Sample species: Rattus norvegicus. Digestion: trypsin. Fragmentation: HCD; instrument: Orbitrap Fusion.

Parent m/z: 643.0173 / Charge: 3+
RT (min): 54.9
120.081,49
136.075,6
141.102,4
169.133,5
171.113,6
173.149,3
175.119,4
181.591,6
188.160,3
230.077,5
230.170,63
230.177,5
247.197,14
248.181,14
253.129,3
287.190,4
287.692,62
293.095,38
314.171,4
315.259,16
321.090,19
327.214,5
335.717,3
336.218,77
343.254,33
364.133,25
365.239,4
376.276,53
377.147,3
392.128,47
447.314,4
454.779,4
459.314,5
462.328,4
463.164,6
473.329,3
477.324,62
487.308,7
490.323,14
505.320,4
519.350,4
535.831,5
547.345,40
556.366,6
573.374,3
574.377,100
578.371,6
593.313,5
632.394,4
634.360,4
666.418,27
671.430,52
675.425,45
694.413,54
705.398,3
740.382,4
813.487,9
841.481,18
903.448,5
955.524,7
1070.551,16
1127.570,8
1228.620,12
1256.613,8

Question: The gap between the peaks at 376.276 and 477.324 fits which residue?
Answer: It works out to 101.048, which fits threonine (T) (residue mass 101.048).

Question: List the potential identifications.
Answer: (tmt)-IFGFFNDGEPPTK(tmt) (prob. 99%)

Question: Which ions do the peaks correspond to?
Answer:
376.276  y1
477.324  y2
574.377  y3
287.692  y3^2
671.430  y4
336.218  y4^2
343.254  b1
490.323  b2
547.345  b3
694.413  b4
841.481  b5
955.524  b6
1070.551  b7
1127.570  b8
1256.613  b9
459.314  y2-H2O
556.366  y3-H2O
327.214  y4-H2O^2
315.259  a1
462.328  a2
519.350  a3
666.418  a4
813.487  a5
1228.620  a9
230.077  internal ND
377.147  internal FND
120.081  Imm-F
230.170  cleaved tag

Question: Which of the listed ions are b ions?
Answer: b1, b2, b3, b4, b5, b6, b7, b8 and b9.

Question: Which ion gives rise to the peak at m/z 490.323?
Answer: Ion: b2. m/z: 490.323. Corresponds to the first 2 residues (IF), charge 1+.

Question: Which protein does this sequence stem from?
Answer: Protein FAM118B (Fam118b, Q4QQT2), residues 14 to 26 (not unique: other genes encoding it, 1).